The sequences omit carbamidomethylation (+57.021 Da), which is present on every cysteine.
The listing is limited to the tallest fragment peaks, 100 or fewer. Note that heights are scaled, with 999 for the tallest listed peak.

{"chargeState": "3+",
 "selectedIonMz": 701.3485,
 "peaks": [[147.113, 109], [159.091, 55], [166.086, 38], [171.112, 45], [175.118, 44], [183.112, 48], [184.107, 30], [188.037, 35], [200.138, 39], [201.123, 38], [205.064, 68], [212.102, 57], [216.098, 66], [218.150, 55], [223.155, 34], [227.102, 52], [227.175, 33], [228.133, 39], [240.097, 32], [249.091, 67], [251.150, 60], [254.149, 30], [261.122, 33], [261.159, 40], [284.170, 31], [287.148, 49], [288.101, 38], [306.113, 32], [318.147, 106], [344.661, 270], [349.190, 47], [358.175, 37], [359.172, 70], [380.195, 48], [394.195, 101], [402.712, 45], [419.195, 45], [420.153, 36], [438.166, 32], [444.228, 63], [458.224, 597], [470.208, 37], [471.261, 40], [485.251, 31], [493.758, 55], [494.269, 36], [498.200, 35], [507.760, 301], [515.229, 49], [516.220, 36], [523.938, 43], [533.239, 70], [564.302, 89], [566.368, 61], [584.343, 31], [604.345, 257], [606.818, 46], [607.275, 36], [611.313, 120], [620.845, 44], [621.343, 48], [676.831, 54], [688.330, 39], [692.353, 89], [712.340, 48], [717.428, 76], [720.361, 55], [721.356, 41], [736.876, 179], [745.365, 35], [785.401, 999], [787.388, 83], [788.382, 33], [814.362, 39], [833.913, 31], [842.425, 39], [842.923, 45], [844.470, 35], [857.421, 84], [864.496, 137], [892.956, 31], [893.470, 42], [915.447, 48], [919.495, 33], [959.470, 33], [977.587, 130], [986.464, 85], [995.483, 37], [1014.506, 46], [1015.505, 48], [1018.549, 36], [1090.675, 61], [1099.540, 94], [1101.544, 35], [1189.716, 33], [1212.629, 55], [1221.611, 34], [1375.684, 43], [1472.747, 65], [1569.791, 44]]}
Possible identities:
  LGM[Oxidation]TNPPYILEHLEEMAK (secure, 99%)
Mass error: +0.6 ppm; Matched intensity: 39%; Measured neutral mass: 2101.024 Da
Explained peaks: 147.113 -> y1, 171.112 -> b2, 200.138 -> y2-H2O, 201.123 -> y2-NH3, 218.150 -> y2, 254.149 -> b3-CH4SO, 288.101 -> internal GM[Oxidation]T-H2O, 306.113 -> internal GM[Oxidation]T, 318.147 -> b3, 349.190 -> y3, 358.175 -> internal PPY, 380.195 -> internal LEH, 419.195 -> b4, 420.153 -> internal GM[Oxidation]TN, 471.261 -> internal PPYI, 515.229 -> b5-H2O, 533.239 -> b5, 584.343 -> internal PPYIL, 606.818 -> y10++, 607.275 -> y5, 720.361 -> y6, 721.356 -> y6 13C, 736.876 -> y12++, 785.401 -> y13++, 833.913 -> y14-NH3++, 842.425 -> y14++, 842.923 -> y14++ 13C, 857.421 -> y7, 892.956 -> y15++, 893.470 -> y15++ 13C, 986.464 -> y8, 1099.540 -> y9, 1212.629 -> y10, 1375.684 -> y11, 1472.747 -> y12, 1569.791 -> y13

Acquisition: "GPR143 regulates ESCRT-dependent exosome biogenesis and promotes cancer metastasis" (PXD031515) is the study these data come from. Sample species: Homo sapiens. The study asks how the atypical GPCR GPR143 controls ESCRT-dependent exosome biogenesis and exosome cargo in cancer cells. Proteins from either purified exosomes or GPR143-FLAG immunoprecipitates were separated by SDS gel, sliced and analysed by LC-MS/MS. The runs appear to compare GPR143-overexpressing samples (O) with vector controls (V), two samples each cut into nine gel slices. The mass spectrometer was Q Exactive.